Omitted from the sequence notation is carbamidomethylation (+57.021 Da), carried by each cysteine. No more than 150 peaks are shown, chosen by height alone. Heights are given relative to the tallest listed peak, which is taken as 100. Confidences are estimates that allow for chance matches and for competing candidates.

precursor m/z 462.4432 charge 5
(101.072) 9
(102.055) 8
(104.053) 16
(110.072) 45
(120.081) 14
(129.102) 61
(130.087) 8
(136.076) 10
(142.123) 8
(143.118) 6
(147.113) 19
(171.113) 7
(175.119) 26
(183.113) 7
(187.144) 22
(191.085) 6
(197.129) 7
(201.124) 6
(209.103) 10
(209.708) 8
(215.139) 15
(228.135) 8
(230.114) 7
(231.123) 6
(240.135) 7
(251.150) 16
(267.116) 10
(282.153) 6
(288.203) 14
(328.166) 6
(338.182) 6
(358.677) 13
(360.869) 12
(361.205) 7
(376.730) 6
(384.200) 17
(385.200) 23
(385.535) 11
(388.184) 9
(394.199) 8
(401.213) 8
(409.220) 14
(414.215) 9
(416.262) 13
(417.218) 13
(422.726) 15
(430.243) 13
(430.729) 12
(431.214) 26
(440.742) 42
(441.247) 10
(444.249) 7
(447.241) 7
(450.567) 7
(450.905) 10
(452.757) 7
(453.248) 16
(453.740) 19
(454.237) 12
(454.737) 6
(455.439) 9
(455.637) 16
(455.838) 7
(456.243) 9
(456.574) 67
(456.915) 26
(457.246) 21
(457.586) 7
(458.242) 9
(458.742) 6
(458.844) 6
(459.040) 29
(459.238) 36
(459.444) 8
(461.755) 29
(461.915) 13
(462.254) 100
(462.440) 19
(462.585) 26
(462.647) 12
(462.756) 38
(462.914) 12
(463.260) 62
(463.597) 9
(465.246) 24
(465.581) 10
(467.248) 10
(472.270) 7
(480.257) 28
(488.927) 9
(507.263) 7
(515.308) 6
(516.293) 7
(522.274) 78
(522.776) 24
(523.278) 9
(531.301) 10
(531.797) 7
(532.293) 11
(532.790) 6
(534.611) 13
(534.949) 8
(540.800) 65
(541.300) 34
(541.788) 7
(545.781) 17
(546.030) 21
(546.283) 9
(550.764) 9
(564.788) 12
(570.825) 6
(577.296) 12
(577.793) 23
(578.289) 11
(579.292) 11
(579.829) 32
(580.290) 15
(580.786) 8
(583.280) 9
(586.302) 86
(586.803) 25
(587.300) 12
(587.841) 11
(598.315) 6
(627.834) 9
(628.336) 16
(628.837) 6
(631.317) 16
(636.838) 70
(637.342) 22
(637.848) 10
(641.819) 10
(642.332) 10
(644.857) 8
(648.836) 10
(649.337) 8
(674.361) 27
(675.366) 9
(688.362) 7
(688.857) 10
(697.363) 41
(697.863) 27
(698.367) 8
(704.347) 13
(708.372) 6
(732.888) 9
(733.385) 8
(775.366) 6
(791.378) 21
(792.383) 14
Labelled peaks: Q immonium (101.072), E immonium (102.055), H immonium (110.072), y1 (175.119), b7³⁺ (282.153), y2 (288.203), b9³⁺ (338.182), y8³⁺ (360.869), y8³⁺ isotope (361.205), b7-NH3²⁺ (414.215), y3 (416.262), b7²⁺ (422.726), b8²⁺ (458.242), b8²⁺ isotope (458.742), precursor-H2O⁵⁺ (458.844), precursor-NH3⁵⁺ (459.040), precursor-NH3⁵⁺ isotope (459.238), precursor-NH3⁵⁺ 2nd isotope (459.444), y11³⁺ (465.246), y11³⁺ isotope (465.581), y7²⁺ (472.270), y12³⁺ (488.927), y13³⁺ (534.611), y13³⁺ isotope (534.949), y8²⁺ (540.800), y8²⁺ isotope (541.300), y9²⁺ (598.315), y10²⁺ (648.836), y10²⁺ isotope (649.337), y11-H2O²⁺ (688.362), y11-NH3²⁺ (688.857), y11²⁺ (697.363), y11²⁺ isotope (697.863), y11²⁺ 2nd isotope (698.367), y12²⁺ (732.888), y12²⁺ isotope (733.385)
Peptide candidates:
- KHQEALHAPTDHRELEQLR (0.99)
Calculated mass: 2307.1832 Da; Mass error: -1.6 ppm; Share of listed intensity explained: 23%; Stretches of unproven order: K1-L6, R13-E16

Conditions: This sample is of Homo sapiens origin. Sample conditions: material: cultured breast cancer cells. Protein digestion was performed with trypsin. The method of fragmentation was HCD.